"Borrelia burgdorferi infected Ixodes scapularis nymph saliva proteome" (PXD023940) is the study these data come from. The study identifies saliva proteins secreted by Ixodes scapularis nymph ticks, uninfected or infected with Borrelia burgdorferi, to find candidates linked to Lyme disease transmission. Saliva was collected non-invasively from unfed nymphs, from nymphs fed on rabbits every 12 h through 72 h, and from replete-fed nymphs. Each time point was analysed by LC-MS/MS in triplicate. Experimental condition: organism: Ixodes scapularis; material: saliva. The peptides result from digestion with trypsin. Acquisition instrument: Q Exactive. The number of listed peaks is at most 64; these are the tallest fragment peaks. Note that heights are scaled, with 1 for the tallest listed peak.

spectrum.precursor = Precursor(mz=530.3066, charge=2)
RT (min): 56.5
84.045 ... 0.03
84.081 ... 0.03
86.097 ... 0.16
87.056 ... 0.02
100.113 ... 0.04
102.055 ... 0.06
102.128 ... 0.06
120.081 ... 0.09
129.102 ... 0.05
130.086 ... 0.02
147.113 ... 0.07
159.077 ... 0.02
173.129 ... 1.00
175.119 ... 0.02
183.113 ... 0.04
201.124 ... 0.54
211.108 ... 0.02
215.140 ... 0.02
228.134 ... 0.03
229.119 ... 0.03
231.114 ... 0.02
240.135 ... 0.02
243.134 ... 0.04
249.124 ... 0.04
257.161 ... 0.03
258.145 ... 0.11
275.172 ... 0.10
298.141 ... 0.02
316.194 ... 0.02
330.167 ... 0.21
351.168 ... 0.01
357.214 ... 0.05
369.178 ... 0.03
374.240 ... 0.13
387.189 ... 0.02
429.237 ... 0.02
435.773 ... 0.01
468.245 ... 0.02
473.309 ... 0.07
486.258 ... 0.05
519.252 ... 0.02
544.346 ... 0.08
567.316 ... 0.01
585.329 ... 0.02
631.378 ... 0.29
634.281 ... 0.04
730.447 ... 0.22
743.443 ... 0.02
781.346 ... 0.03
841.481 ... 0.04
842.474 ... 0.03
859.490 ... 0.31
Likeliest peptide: SLEVSAVVQK
Reliability: 99%
Alternatives: none found
Calculated monoisotopic mass: 1058.5972 Da; Matched intensity: 86%; Cleavages seen: 8 of 9; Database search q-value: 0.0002; Precursor neutral mass: 1058.599 Da; Stretches of unproven order: S1-L2
Identified fragments: 147.11 -> y1; 275.17 -> y2; 374.24 -> y3; 473.31 -> y4; 544.35 -> y5; 631.38 -> y6; 316.19 -> y6^2; 730.45 -> y7; 859.49 -> y8; 201.12 -> b2; 330.17 -> b3; 429.24 -> b4; 129.10 -> y1-H2O; 130.09 -> y1-NH3; 257.16 -> y2-H2O; 258.15 -> y2-NH3; 357.21 -> y3-NH3; 841.48 -> y8-H2O; 183.11 -> b2-H2O; 173.13 -> a2; 159.08 -> int(SA); 211.11 -> int(EV-H2O); 215.14 -> int(LE-CO); 228.13 -> int(VQ); 229.12 -> int(EV); 243.13 -> int(LE); 387.19 -> int(EVSA); 84.05 -> immonium E-H2O; 84.08 -> immonium K-NH3; 86.10 -> immonium L/I; 102.06 -> immonium E